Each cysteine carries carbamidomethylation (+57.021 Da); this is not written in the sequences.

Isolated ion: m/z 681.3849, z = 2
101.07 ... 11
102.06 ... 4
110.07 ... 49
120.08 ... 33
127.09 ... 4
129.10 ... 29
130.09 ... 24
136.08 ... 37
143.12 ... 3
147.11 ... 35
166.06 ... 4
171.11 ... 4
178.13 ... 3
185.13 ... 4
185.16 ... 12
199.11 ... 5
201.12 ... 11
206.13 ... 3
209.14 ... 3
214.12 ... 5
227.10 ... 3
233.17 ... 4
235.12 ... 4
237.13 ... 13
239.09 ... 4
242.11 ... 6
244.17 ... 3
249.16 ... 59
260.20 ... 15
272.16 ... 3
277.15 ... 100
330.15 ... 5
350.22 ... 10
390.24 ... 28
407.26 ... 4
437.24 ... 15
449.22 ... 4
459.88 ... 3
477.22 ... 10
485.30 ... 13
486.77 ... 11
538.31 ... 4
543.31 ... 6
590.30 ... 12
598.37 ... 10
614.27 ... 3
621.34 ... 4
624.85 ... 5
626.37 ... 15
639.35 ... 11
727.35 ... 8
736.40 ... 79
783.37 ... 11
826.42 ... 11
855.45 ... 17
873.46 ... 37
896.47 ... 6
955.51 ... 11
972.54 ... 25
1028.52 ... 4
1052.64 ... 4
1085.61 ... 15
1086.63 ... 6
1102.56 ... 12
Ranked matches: {"LYIVHPTMFIK": 0.99}
Modified residues: none; Theoretical neutral mass: 1360.7577 Da; Mass error: -1.8 ppm; Intensity explained: 83%; Protein: Rho GTPase-activating protein 1 (ARHGAP1, Q07960); Protein's organism: Homo sapiens; Neutral mass: 1360.755 Da
Fragment ions:
101.07 ... 11 [n/a]
102.06 ... 4 [n/a]
110.07 ... 49 [imm H]
120.08 ... 33 [imm F]
127.09 ... 4 [n/a]
129.10 ... 29 [y1-H2O]
130.09 ... 24 [y1-NH3]
136.08 ... 37 [imm Y]
143.12 ... 3 [n/a]
147.11 ... 35 [y1]
166.06 ... 4 [n/a]
171.11 ... 4 [int. PT-CO]
178.13 ... 3 [n/a]
185.13 ... 4 [n/a]
185.16 ... 12 [n/a]
199.11 ... 5 [int. PT]
201.12 ... 11 [n/a]
206.13 ... 3 [n/a]
209.14 ... 3 [int. VH-CO]
214.12 ... 5 [n/a]
227.10 ... 3 [n/a]
233.17 ... 4 [n/a]
235.12 ... 4 [int. HP]
237.13 ... 13 [int. VH]
239.09 ... 4 [n/a]
242.11 ... 6 [n/a]
244.17 ... 3 [n/a]
249.16 ... 59 [a2]
260.20 ... 15 [y2]
272.16 ... 3 [n/a]
277.15 ... 100 [b2]
330.15 ... 5 [int. PTM]
350.22 ... 10 [int. IVH]
390.24 ... 28 [b3]
407.26 ... 4 [y3]
437.24 ... 15 [y7²⁺]
449.22 ... 4 [n/a]
459.88 ... 3 [n/a]
477.22 ... 10 [int. PTMF]
485.30 ... 13 [n/a]
486.77 ... 11 [y8²⁺]
538.31 ... 4 [y4]
543.31 ... 6 [y9²⁺]
590.30 ... 12 [int. PTMFI]
598.37 ... 10 [a5]
614.27 ... 3 [n/a]
621.34 ... 4 [y5-H2O]
624.85 ... 5 [y10²⁺]
626.37 ... 15 [b5]
639.35 ... 11 [y5]
727.35 ... 8 [n/a]
736.40 ... 79 [y6]
783.37 ... 11 [n/a]
826.42 ... 11 [n/a]
855.45 ... 17 [y7-H2O]
873.46 ... 37 [y7]
896.47 ... 6 [n/a]
955.51 ... 11 [b8]
972.54 ... 25 [y8]
1028.52 ... 4 [n/a]
1052.64 ... 4 [n/a]
1085.61 ... 15 [y9]
1086.63 ... 6 [n/a]
1102.56 ... 12 [b9]

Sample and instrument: The sample was prepared from Homo sapiens. The sample: run type: fraction series; strain: Hep3B; material: cells; health: hepatocellular carcinoma; method: Q Exactive, data-dependent LC-MS/MS; fraction: fraction 20. MS2 fragmentation method: HCD.